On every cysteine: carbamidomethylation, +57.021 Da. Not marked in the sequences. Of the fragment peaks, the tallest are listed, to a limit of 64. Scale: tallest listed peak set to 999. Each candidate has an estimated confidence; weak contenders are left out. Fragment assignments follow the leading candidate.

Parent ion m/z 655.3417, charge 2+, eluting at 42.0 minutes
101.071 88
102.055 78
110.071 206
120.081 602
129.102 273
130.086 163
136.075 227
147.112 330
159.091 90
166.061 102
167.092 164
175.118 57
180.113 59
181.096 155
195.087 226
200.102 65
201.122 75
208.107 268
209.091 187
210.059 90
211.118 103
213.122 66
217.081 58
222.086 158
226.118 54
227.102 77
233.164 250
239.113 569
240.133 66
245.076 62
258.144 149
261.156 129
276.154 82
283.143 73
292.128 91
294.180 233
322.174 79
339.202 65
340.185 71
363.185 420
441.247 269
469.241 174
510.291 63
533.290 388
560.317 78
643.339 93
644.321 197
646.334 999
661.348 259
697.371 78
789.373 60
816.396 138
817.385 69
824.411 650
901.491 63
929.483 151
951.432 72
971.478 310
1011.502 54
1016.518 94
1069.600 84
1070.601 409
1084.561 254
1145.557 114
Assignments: 147.112 is y1 +K | 276.154 is y2 +E | 363.185 is y3 +S | 533.290 is y5 +GI | 661.348 is y6 +Q | 824.411 is y7 +Y | 971.478 is y8 +F | 1084.561 is y9 +L | 226.118 is b2 +QP | 339.202 is b3 +L | 129.102 is y1-H2O | 130.086 is y1-NH3 | 258.144 is y2-H2O | 643.339 is y6-H2O | 644.321 is y6-NH3 | 208.107 is b2-H2O | 209.091 is b2-NH3 | 322.174 is b3-NH3 | 469.241 is b4-NH3 | 816.396 is b7-H2O | 817.385 is b7-NH3 | 929.483 is b8-H2O | 1016.518 is b9-H2O | 1145.557 is b10-H2O | 101.071 is a1 | 646.334 is p-H2O++ | 201.122 is internal IS | 217.081 is internal SE | 233.164 is internal LF-CO | 261.156 is internal LF | 292.128 is internal YQ | 102.055 is immonium E | 120.081 is immonium F | 136.075 is immonium Y
Potential peptides:
- QPLFYQGISEK (confidence 99%)
Modified residues: none
Mass error: -1.9 ppm
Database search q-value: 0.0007
Residues whose order the peaks leave open: Q1-P2, G7-I8

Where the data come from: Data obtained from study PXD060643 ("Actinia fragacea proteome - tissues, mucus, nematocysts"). The sample was taken from Actinia fragacea. The sample: extract: SDT buffer protein extract, trypsin digest. The enzyme used for digestion was trypsin. Setup: Q Exactive HF, HCD.